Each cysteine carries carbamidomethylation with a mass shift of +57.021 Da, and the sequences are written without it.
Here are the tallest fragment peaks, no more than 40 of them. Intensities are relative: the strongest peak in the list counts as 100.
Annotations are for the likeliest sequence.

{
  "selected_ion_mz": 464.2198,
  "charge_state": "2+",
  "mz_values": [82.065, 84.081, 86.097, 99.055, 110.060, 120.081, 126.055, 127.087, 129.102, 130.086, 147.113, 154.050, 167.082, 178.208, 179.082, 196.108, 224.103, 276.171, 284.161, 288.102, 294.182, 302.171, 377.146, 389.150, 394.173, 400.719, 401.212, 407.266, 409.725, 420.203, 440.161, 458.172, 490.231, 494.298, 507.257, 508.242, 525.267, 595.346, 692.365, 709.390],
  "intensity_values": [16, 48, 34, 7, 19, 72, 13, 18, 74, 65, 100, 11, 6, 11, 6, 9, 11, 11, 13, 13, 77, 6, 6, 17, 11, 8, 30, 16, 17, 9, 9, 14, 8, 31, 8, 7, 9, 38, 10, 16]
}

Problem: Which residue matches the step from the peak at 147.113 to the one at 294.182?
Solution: The difference is 147.069, which corresponds to phenylalanine (F), residue mass 147.068.

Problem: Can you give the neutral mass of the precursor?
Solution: 926.425 Da, the result of (m/z minus 1.00728) times 2.

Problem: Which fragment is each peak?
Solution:
  147.113 y1+ +K
  294.182 y2+ +F
  407.266 y3+ +I
  494.298 y4+ +S
  154.050 b1+ +(ac)-E(pyro)
  129.102 y1-H2O+
  130.086 y1-NH3+
  276.171 y2-H2O+
  126.055 a1+
  84.081 imm K-NH3
  86.097 imm L/I
  120.081 imm F

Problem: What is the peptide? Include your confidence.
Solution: (ac)-E(pyro)S(ph)LSIFK
P(correct): 0.90

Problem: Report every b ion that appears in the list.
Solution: b1.